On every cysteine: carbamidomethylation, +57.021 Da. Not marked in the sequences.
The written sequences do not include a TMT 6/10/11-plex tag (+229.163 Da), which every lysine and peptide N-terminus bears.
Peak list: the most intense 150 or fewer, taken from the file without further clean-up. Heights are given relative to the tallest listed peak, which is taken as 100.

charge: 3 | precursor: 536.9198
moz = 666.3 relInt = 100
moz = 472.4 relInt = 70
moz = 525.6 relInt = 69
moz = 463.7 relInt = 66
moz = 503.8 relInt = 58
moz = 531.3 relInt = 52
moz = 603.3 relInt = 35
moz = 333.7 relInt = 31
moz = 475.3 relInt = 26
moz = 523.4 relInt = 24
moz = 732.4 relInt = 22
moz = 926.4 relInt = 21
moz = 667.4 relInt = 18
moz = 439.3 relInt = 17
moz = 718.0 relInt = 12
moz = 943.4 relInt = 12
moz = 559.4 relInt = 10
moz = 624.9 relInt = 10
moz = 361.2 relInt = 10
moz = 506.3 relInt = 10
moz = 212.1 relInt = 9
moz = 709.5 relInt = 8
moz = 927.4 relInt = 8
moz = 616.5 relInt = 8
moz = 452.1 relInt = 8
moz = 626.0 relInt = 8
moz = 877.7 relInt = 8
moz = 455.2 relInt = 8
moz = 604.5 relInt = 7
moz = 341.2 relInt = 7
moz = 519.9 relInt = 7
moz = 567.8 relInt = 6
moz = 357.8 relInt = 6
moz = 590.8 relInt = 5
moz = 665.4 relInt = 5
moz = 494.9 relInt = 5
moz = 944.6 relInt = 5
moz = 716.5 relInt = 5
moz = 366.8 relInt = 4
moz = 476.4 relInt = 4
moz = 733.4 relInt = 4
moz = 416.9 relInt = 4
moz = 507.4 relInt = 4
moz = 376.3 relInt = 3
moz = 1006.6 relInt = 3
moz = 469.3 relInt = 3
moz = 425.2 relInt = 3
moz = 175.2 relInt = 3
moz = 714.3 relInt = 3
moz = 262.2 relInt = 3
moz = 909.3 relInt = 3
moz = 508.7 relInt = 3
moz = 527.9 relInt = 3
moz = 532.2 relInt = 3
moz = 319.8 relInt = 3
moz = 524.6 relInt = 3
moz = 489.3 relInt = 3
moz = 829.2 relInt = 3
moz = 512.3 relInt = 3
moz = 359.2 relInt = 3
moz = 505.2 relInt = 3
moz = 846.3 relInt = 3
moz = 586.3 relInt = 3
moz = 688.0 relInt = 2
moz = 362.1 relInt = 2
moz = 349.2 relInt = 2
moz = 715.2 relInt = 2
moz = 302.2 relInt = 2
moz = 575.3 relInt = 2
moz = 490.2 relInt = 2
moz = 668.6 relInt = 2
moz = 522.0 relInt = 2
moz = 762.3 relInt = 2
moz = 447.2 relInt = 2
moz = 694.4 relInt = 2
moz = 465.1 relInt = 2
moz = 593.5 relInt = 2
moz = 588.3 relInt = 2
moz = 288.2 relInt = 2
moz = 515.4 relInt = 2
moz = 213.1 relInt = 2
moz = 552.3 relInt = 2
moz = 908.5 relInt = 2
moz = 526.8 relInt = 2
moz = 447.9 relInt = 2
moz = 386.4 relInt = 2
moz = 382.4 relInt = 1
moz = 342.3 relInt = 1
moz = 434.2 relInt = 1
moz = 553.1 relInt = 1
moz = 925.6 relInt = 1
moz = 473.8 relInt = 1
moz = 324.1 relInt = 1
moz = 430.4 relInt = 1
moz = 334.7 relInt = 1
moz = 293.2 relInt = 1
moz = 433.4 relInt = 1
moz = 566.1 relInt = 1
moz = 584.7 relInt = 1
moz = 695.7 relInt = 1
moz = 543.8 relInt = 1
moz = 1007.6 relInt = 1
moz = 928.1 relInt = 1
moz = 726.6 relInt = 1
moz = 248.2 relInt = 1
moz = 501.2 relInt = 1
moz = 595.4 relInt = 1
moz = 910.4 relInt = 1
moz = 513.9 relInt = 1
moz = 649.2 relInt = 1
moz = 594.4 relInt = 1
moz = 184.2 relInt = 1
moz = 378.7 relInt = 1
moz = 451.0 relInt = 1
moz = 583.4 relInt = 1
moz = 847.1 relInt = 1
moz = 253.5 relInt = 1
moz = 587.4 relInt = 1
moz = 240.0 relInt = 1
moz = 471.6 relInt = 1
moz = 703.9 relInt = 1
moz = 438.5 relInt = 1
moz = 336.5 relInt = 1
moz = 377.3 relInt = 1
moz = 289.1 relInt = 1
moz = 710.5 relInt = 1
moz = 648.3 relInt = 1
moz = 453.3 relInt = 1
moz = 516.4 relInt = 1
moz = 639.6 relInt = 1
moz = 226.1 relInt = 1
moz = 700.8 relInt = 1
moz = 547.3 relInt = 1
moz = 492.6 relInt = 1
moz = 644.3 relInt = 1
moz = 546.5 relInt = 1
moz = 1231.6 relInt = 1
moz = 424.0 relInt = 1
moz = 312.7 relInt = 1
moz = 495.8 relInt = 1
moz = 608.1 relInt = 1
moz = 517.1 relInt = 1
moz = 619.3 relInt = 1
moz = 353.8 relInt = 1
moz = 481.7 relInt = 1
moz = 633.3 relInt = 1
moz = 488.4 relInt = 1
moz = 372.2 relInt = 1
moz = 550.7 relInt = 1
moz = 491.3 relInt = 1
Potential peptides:
1. EFCPNEQNWR [0.99]
Mods: only the fixed ones | Formula: C67[13C]4H102N19[15N]O21S | Precursor error: +1.4 ppm | Bonds covered: 8 of 9 | Source protein: DnaJ homolog subfamily A member 4 (DNAJA4, Q8WW22) | Order taken from the database: P4-N5
Peak annotations:
y1+: 175.2
y4++: 302.2
b3++: 333.7
b1+: 359.2
y2+: 361.2
y2+ isotope: 362.1
y5++: 366.8
b5++: 439.3
y7-H2O++ or y7-NH3++: 463.7
y7++: 472.4
y3+: 475.3
y3+ isotope: 476.4
b6++: 503.8
b2+: 506.3
b2+ isotope: 507.4
precursor-H2O+++: 531.3
b7++: 567.8
y4-NH3+: 586.3
y4-NH3+ isotope: 587.4
y4+: 603.3
y4+ isotope: 604.5
b8++: 624.9
b3+: 666.3
b3+ isotope: 667.4
b9++: 718.0
y5+: 732.4
y5+ isotope: 733.4
y7-NH3+: 926.4
y7-NH3+ isotope: 927.4
y7+: 943.4
y7+ isotope: 944.6
b6+: 1006.6
b6+ isotope: 1007.6

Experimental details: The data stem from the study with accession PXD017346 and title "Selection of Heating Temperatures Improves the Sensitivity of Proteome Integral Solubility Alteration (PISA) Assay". Derived from Homo sapiens. Lysates reduced (TCEP), alkylated (iodoacetamide), SP3 on-bead Lys-C/trypsin digestion, TMT labelling, pooling, high-pH reversed-phase fractionation into 24 fractions; LC-MS/MS with FAIMS on Orbitrap Fusion. Experimental condition: material: cell line lysate. Proteins were cut into peptides with trypsin. Mass spectrometer Orbitrap Fusion, fragmentation CID. Fragment masses are of low resolution, good to about 0.5 m/z.